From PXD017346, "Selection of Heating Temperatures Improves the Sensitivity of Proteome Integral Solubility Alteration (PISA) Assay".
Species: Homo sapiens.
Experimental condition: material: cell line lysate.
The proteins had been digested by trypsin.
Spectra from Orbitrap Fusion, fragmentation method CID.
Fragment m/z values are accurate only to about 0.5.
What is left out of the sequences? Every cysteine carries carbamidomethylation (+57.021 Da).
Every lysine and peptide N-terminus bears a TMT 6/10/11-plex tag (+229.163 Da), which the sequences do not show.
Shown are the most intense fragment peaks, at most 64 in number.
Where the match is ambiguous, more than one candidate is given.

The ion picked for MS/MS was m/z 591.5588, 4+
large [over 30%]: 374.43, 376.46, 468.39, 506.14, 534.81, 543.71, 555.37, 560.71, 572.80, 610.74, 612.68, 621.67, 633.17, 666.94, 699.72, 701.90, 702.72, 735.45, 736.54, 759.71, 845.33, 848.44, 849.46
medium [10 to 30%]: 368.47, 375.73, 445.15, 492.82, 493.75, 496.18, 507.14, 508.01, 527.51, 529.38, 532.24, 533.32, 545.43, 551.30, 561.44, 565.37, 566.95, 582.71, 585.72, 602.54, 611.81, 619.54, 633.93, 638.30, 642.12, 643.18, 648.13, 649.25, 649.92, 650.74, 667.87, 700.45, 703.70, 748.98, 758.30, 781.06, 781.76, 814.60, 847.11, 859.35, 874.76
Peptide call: none found